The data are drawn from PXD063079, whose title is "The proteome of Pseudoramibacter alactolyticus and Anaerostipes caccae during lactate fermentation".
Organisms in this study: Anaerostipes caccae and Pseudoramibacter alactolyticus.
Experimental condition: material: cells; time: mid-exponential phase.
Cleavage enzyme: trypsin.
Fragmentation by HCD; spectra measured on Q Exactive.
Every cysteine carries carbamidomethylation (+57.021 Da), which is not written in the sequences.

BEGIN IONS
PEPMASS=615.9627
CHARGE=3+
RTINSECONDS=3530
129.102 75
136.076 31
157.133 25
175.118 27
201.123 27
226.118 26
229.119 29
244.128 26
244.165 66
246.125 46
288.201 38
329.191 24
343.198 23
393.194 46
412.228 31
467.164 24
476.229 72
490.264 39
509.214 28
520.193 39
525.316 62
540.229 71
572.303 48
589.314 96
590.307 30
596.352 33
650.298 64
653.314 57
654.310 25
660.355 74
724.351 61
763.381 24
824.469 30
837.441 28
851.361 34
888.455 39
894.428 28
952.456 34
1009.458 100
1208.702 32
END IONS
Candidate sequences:
1. DKFVCLMDLALM(ox)AM(ox)R: 99%
PTMs: oxidation on M12 and oxidation on M14
Molecular formula: C78H132N20O23S4
Error: +0.3 ppm
Bond coverage: 11 of 14
Species: Anaerostipes caccae
Precursor neutral mass: 1844.866 Da
Labelled peaks: 175.118 (y1); 226.118 (b2-H2O); 244.128 (b2); 393.194 (y3); 476.229 (y4-CH4SO); 490.264 (b4); 520.193 (int. CLMD); 540.229 (y4); 589.314 (y5-CH4SO); 650.298 (b5); 653.314 (y5); 660.355 (y6-CH4SO); 724.351 (y6); 763.381 (b6); 837.441 (y7); 894.428 (b7); 952.456 (y8); 1009.458 (b8)